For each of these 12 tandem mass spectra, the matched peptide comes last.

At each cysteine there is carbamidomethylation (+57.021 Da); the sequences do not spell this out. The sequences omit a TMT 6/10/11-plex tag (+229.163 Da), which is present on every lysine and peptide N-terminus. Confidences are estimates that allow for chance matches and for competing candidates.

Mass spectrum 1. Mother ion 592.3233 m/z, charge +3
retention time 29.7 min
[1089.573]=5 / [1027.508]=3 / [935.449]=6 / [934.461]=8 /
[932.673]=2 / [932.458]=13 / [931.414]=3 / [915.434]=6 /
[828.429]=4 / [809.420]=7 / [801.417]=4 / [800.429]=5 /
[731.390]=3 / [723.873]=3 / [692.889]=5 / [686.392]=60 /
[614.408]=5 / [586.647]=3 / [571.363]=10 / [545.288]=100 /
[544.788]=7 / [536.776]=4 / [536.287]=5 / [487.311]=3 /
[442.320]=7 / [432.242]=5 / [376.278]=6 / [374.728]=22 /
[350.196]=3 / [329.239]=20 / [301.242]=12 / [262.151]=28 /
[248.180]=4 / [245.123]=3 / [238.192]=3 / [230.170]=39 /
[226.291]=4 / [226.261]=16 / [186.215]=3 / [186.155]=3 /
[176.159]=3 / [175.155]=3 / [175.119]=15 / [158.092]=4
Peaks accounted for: {"y1 +R": 175.119, "y2 +S": 262.151, "y4 2+ +KE": 374.728, "y5 2+ +D": 432.242, "y7 +PE": 1089.573, "y7 2+": 545.288, "y10 2+ +IED": 723.873, "b1 +V": 329.239, "b2 +I": 442.320, "b3 +E": 571.363, "b4 +D": 686.392, "b7 +PED": 1027.508, "b8 2+ +K": 692.889, "y1-NH3": 158.092, "y2-NH3": 245.123, "y7-H2O 2+": 536.287, "y7-NH3 2+": 536.776, "a1": 301.242, "prec-NH3 3+": 586.647, "internal-PEDKE": 828.429, "cleaved tag": 230.170}
Candidate: VIEDPEDKESR
Certainty: near certain, 99%
Alternative assignments: none

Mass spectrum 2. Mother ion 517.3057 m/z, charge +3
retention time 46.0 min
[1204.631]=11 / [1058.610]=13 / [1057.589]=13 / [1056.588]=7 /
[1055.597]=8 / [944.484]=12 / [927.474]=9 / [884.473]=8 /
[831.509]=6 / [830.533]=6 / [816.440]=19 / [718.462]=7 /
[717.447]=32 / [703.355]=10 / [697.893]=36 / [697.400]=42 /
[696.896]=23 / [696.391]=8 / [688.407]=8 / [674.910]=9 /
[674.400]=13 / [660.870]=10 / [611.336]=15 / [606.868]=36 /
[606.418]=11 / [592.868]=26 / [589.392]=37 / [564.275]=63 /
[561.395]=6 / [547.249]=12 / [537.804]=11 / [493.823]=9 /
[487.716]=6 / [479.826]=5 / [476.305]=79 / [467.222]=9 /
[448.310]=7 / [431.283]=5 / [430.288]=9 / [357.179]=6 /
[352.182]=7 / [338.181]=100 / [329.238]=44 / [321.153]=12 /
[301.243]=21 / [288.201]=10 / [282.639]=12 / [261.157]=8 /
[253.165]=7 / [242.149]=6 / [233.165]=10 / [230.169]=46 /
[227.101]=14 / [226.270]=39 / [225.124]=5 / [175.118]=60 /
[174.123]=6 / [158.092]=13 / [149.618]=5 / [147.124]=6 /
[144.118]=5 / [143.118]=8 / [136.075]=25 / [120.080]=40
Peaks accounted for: {"y1 +R": 175.118, "y2 +Y": 338.181, "y3 +E": 467.222, "y4 +P": 564.275, "y4 2+": 282.639, "y8 2+": 537.804, "y9 2+ +F": 611.336, "b1 +V": 329.238, "b2 +F": 476.305, "b3 +L": 589.392, "b4 +Q": 717.447, "b5 +L": 830.533, "b6 2+ +R": 493.823, "b8 2+ +PE": 606.868, "b9 2+ +Y": 688.407, "y1-NH3": 158.092, "y2-NH3": 321.153, "y4-NH3": 547.249, "y5-NH3": 703.355, "y5-NH3 2+": 352.182, "y6-NH3": 816.440, "y7-NH3": 944.484, "y8-H2O": 1056.588, "y9-NH3": 1204.631, "a1": 301.243, "a2": 448.310, "a3": 561.395, "internal-PE": 227.101, "internal-FL-CO": 233.165, "internal-LQ": 242.149, "internal-FL": 261.157, "immonium F": 120.080, "immonium Y": 136.075, "cleaved tag": 230.169}
Candidate: VFLQLRPEYR
Certainty: near certain, 99%
Alternative assignments: none

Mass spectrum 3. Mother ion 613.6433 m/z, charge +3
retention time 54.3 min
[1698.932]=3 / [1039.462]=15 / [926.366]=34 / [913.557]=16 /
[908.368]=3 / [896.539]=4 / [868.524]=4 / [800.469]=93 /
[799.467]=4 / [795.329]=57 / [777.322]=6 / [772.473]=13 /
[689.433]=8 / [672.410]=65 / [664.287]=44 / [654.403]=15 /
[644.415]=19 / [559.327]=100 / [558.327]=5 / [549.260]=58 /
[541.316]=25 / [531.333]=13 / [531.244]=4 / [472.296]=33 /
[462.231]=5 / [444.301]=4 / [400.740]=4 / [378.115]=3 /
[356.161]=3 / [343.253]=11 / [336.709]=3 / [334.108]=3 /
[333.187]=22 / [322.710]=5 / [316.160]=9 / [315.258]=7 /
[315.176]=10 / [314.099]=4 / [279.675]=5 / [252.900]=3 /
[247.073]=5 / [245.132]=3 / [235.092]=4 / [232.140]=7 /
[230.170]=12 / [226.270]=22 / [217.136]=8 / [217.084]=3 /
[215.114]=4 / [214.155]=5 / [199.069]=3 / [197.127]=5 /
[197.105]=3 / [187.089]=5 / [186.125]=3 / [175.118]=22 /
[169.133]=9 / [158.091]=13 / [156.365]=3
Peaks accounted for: {"y1 +R": 175.118, "y2 +G": 232.140, "y3 +T": 333.187, "y4 +E": 462.231, "y5 +S": 549.260, "y6 +D": 664.287, "y7 +M": 795.329, "y8 +M": 926.366, "b1 +I": 343.253, "b2 +E": 472.296, "b3 +S": 559.327, "b4 +I": 672.410, "b5 +Q": 800.469, "b6 +L": 913.557, "y1-NH3": 158.091, "y2-NH3": 215.114, "y3-H2O": 315.176, "y3-NH3": 316.160, "y7-H2O": 777.322, "b3-H2O": 541.316, "b4-H2O": 654.403, "a1": 315.258, "a2": 444.301, "a3": 531.333, "a4": 644.415, "a5": 772.473, "internal-LM-CO": 217.136, "internal-LM": 245.132, "internal-MD": 247.073, "internal-MDS": 334.108, "internal-MMD": 378.115, "cleaved tag": 230.170}
Candidate: IESIQLMMDSETGR
Certainty: near certain, 99%
Alternative assignments: none

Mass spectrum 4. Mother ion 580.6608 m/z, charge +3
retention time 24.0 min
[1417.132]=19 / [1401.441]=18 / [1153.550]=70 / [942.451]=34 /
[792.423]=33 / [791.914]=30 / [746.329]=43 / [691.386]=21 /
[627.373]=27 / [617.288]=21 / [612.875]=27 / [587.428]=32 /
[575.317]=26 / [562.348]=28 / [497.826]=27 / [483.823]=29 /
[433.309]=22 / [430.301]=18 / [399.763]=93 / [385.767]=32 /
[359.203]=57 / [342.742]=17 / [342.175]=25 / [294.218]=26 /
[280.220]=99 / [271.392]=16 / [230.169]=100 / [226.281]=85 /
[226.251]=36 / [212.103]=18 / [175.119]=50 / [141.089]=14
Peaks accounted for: {"y1 +R": 175.119, "y3 +PS": 359.203, "y5 +EE": 617.288, "y6 +E": 746.329, "y8 +PV": 942.451, "y10 +PN": 1153.550, "b1 +K": 587.428, "b1 2+": 294.218, "b2 2+ +P": 342.742, "b3 2+ +N": 399.763, "b5 2+ +PV": 497.826, "b6 2+ +E": 562.348, "b8 2+ +EE": 691.386, "y3-NH3": 342.175, "internal-PN": 212.103, "cleaved tag": 230.169}
Candidate: KPNPVEEEPSR
Certainty: near certain, 99%
Alternative assignments: none

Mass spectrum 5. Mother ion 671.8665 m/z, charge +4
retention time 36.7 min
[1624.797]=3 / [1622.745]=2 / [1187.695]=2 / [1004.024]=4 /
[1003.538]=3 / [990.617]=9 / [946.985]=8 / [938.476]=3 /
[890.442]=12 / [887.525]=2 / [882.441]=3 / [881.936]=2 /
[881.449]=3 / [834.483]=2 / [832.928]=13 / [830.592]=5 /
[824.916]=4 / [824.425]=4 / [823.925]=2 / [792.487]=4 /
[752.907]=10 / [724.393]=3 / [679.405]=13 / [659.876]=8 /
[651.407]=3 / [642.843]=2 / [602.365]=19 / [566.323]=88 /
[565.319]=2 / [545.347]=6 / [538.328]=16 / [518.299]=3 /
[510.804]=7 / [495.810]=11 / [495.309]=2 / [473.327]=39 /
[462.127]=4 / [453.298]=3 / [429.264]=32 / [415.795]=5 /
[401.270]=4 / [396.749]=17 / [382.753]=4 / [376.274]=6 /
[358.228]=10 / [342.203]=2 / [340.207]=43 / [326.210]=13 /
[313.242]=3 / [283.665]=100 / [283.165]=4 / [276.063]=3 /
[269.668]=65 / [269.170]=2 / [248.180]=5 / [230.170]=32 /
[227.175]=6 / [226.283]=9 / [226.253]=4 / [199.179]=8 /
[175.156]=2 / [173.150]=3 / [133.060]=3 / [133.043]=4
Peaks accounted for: {"y1 +K": 376.274, "y2 +P": 473.327, "y3 +K": 830.592, "y3 2+": 415.795, "y4 +C": 990.617, "y4 2+": 495.810, "y5 2+ +V": 545.347, "y6 2+ +N": 602.365, "y7 2+ +D": 659.876, "y8 2+ +E": 724.393, "y9 2+ +G": 752.907, "y10 2+ +C": 832.928, "y11 2+ +D": 890.442, "y12 2+ +L": 946.985, "b1 +Q": 358.228, "b2 +A": 429.264, "b3 +H": 566.323, "b3 2+": 283.665, "b4 +I": 679.405, "b4 2+": 340.207, "b5 +L": 792.487, "b5 2+": 396.749, "b7 2+ +LD": 510.804, "y10-H2O 2+": 823.925, "y11-NH3 2+": 881.936, "y12-NH3 2+": 938.476, "a2": 401.270, "a3": 538.328, "a4": 651.407, "internal-IL-CO": 199.179, "internal-IL": 227.175, "internal-DC": 276.063, "internal-LLD": 342.203, "internal-DCGE": 462.127, "immonium C(cam)": 133.043, "cleaved tag": 230.170, "y10-H2O 2+ isotope": 824.425, "y11-NH3 2+ isotope": 882.441}
Candidate: QAHILLDCGEDNVCKPK
Certainty: near certain, 99%
Alternative assignments: none

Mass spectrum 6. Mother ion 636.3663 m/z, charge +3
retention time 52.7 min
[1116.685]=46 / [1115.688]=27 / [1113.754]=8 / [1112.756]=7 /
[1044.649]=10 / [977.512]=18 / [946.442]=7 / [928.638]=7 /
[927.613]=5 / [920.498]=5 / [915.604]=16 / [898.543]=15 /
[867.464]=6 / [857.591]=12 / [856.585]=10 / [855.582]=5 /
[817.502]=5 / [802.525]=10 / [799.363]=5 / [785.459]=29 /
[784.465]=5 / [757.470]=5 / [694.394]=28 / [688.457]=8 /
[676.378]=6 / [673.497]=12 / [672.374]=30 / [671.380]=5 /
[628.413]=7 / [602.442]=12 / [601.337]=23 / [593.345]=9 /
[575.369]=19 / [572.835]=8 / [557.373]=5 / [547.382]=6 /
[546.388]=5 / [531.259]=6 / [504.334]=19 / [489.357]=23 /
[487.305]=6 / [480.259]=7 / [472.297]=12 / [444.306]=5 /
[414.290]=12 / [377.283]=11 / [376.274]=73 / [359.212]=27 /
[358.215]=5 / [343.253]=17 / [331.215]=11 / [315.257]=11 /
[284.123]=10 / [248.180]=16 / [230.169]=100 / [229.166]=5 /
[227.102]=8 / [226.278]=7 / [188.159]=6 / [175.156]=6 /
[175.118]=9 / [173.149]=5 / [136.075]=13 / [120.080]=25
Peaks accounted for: {"y1 +K": 376.274, "y2 +Q": 504.334, "y3 +A": 575.369, "y4 +L": 688.457, "y5 +E": 817.502, "b2 +YS": 480.259, "b3 +L": 593.345, "b4 +T": 694.394, "b6 +PE": 920.498, "b7 +G": 977.512, "y2-NH3": 487.305, "b4-H2O": 676.378, "internal-PEG": 284.123, "immonium Y": 136.075, "cleaved tag": 230.169}
Candidate: YSLTPEGLELAQK
Certainty: near certain, 99%
Alternative assignments: none

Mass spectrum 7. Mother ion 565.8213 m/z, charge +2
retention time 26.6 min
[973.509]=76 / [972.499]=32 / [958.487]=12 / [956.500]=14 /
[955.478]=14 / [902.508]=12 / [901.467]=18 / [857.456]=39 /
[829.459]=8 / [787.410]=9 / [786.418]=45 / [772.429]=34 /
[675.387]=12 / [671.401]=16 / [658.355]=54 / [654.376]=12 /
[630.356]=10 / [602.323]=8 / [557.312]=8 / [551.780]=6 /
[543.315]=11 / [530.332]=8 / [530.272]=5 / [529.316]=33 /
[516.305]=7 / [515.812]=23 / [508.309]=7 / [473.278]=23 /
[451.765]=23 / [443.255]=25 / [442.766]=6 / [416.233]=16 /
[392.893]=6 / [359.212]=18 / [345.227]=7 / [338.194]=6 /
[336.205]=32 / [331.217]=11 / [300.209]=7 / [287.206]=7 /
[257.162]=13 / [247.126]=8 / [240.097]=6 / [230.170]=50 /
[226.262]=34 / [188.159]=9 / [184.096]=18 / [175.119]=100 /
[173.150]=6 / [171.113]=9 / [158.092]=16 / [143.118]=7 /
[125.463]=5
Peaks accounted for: {"y1 +R": 175.119, "y3 +AV": 345.227, "y4 +Q": 473.278, "y5 +E": 602.323, "y7 +GL": 772.429, "b1 +E": 359.212, "b2 +G": 416.233, "b3 +L": 529.316, "b4 +E": 658.355, "b5 +Q": 786.418, "b6 +A": 857.456, "y1-NH3": 158.092, "y2-NH3": 257.162, "a1": 331.217, "a6": 829.459, "prec-NH3 2+": 557.312, "internal-GL-CO": 143.118, "internal-GL": 171.113, "cleaved tag": 230.170}
Candidate: EGLEQAVR
Certainty: near certain, 99%
Alternative assignments: none

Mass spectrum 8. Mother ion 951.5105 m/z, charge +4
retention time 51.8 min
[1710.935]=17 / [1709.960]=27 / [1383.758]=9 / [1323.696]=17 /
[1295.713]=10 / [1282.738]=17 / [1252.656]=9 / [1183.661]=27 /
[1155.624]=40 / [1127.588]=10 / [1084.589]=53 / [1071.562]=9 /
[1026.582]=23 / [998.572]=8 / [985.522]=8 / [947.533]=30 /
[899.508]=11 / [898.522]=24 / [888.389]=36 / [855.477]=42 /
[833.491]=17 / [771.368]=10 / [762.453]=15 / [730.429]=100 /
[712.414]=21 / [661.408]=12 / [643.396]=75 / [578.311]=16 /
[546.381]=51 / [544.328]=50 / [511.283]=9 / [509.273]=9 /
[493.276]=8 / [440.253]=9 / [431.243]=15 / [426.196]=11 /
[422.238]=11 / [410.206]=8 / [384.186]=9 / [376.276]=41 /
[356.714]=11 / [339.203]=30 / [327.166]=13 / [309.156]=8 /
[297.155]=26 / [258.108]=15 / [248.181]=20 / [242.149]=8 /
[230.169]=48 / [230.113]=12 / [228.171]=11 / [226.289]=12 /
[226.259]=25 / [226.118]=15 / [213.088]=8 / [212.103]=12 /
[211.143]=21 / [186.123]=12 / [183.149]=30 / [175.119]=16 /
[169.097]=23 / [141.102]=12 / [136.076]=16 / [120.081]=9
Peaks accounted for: {"y1 +K": 376.276, "y3 +GI": 546.381, "y4 +D": 661.408, "y5 +T": 762.453, "y6 +A": 833.491, "y7 +N": 947.533, "y8 +H": 1084.589, "y9 +V": 1183.661, "y10 +V": 1282.738, "y11 +T": 1383.758, "y14 +PQT": 1709.960, "y14 2+": 855.477, "y16 2+ +ME": 985.522, "y18 2+ +TA": 1071.562, "b2 +NS": 431.243, "b3 +L": 544.328, "b4 +V": 643.396, "b5 +S": 730.429, "b7 +PA": 898.522, "b8 +Q": 1026.582, "b9 +E": 1155.624, "b10 +P": 1252.656, "b11 +A": 1323.696, "b5-H2O": 712.414, "a11": 1295.713, "internal-PA-CO": 141.102, "internal-PA": 169.097, "internal-PL-CO": 183.149, "internal-PL": 211.143, "internal-QT-H2O": 212.103, "internal-PQ": 226.118, "internal-QT": 230.113, "internal-LQ": 242.149, "internal-QE": 258.108, "internal-PAQ": 297.155, "internal-PQT-H2O": 309.156, "internal-PQT": 327.166, "internal-PLQ": 339.203, "internal-SPAQ": 384.186, "internal-PAQE": 426.196, "internal-PLQT": 440.253, "internal-PLQTA": 511.283, "cleaved tag": 230.169}
Candidate: NSLVSPAQEPAPLQTAMEPQTTVVHNATDGIK
Certainty: very likely, 90%
Alternative assignments: none

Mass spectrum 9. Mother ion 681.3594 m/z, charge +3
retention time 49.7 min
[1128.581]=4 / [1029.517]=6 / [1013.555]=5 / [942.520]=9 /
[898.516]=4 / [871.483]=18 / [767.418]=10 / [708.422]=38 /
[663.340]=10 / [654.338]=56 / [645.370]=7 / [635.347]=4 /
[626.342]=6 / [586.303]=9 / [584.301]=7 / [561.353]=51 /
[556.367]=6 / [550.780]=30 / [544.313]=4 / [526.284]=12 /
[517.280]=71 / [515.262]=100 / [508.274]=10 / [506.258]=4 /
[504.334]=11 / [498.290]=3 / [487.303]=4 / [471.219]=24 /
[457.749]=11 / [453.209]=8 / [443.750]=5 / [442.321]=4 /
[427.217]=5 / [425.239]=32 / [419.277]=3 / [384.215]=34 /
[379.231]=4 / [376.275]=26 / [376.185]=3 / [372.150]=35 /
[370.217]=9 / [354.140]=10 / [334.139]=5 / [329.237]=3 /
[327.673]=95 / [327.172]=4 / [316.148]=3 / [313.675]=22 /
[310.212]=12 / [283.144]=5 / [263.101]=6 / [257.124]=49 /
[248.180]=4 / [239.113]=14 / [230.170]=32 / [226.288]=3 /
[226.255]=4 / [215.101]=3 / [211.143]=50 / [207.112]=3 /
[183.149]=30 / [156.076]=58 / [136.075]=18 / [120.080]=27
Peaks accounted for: {"y1 +K": 376.275, "y2 +Q": 504.334, "y3 +G": 561.353, "y4 +F": 708.422, "y5 +Y": 871.483, "y6 +A": 942.520, "y7 +A": 1013.555, "y8 +D": 1128.581, "b3 +TAD": 517.280, "b4 +H": 654.338, "b4 2+": 327.673, "b5 +L": 767.418, "b5 2+": 384.215, "b6 2+ +F": 457.749, "b7 +D": 1029.517, "b7 2+": 515.262, "b8 2+ +A": 550.780, "b9 2+ +A": 586.303, "y2-NH3": 487.303, "b7-H2O 2+": 506.258, "a4": 626.342, "internal-FD": 263.101, "internal-FDA": 334.139, "internal-LFD": 376.185, "internal-AAYF": 453.209, "immonium F": 120.080, "immonium Y": 136.075, "cleaved tag": 230.170}
Candidate: TADHLFDAAYFGQK
Certainty: near certain, 99%
Alternative assignments: none

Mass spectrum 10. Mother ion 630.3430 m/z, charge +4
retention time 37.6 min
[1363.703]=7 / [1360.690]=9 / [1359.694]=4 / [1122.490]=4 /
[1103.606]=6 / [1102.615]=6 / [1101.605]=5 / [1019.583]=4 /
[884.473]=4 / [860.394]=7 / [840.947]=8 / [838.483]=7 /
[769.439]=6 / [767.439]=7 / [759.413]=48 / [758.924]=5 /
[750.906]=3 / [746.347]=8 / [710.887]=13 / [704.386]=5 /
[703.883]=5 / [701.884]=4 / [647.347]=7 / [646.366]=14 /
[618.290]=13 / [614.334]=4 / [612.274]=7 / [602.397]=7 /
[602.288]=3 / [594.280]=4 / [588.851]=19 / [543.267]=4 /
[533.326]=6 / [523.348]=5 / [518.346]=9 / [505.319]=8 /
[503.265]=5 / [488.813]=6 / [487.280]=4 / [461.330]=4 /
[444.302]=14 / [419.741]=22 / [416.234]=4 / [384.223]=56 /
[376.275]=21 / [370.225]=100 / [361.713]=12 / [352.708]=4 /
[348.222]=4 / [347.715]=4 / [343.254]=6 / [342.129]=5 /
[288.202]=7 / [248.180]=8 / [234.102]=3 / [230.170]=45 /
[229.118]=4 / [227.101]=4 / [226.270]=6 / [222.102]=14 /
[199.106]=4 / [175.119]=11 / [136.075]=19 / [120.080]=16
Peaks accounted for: {"y1 +K": 376.275, "y2 +E": 505.319, "y4 2+ +NK": 488.813, "y6 2+ +AE": 588.851, "y7 2+ +D": 646.366, "y8 2+ +E": 710.887, "y9 2+ +P": 759.413, "y10 2+ +Y": 840.947, "b1 +L": 343.254, "b2 +T": 444.302, "b4 +WH": 767.439, "b4 2+": 384.223, "b5 +A": 838.483, "b5 2+": 419.741, "y8-H2O 2+": 701.884, "y9-NH3 2+": 750.906, "internal-PE-CO": 199.106, "internal-PE": 227.101, "internal-PED": 342.129, "immonium Y": 136.075, "cleaved tag": 230.170}
Candidate: LTWHAYPEDAENKEK
Certainty: near certain, 99%
Alternative assignments: none

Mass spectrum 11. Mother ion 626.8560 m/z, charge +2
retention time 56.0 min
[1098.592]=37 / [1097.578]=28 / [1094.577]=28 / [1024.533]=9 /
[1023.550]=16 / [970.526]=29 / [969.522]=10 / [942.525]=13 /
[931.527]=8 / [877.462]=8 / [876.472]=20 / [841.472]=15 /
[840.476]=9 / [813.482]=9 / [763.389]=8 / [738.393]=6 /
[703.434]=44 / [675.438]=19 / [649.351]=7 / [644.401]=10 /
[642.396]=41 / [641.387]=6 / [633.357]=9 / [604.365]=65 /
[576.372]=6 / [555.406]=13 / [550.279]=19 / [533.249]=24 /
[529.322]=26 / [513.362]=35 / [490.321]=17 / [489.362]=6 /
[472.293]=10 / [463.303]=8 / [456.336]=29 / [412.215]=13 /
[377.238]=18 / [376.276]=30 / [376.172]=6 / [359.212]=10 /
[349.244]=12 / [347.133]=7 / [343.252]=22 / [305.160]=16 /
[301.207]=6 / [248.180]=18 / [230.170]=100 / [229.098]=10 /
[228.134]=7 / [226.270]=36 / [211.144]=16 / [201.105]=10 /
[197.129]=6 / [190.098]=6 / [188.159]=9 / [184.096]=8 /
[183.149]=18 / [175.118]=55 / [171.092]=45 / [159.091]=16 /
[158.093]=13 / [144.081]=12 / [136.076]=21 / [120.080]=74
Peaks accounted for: {"y1 +R": 175.118, "y4 +PMF": 550.279, "y5 +V": 649.351, "y6 +N": 763.389, "y7 +L": 876.472, "b1 +F": 377.238, "b2 +L": 490.321, "b3 +N": 604.365, "b4 +V": 703.434, "b6 +PM": 931.527, "y1-NH3": 158.093, "y2-NH3": 305.160, "y4-NH3": 533.249, "a1": 349.244, "a3": 576.372, "a4": 675.438, "immonium F": 120.080, "cleaved tag": 230.170}
Candidate: FLNVPMFR
Certainty: near certain, 99%
Alternative assignments: none

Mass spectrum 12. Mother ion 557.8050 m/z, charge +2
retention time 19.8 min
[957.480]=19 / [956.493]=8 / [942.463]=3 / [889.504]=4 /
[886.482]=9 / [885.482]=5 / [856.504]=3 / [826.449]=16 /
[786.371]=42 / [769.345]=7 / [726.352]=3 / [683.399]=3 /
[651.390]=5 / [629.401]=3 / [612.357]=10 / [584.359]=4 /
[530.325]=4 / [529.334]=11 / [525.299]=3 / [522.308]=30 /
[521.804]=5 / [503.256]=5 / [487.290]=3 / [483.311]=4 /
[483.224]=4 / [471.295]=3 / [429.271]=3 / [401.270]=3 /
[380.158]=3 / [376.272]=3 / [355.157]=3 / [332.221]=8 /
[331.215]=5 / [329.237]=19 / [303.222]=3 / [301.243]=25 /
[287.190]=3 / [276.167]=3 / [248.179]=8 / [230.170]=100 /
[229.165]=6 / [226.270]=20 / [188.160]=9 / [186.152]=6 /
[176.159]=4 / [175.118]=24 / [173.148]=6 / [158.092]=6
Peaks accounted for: {"y1 +R": 175.118, "y4 +AQE": 503.256, "y7 +PGE": 786.371, "b1 +V": 329.237, "b3 +PG": 483.311, "b4 +E": 612.357, "y1-NH3": 158.092, "y7-NH3": 769.345, "a1": 301.243, "a4": 584.359, "internal-PGEA": 355.157, "cleaved tag": 230.170}
Candidate: VPGEAQER
Certainty: very likely, 95%
Alternative assignments: none

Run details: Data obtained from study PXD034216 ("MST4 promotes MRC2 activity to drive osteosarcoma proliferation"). Species sampled: Homo sapiens. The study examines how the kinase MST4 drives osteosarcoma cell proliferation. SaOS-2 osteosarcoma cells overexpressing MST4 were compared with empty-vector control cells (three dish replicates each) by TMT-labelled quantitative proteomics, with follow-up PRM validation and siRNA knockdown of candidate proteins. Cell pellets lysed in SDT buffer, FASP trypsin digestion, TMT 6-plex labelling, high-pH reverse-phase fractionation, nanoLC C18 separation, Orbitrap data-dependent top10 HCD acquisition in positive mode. Experimental condition: strain: SaOS-2; material: osteosarcoma cells; tmt mix: MST4 overexpression and empty vector control, three replicates each. Enzyme used for proteolysis: trypsin. Instrument: Orbitrap Fusion (fragmentation by HCD).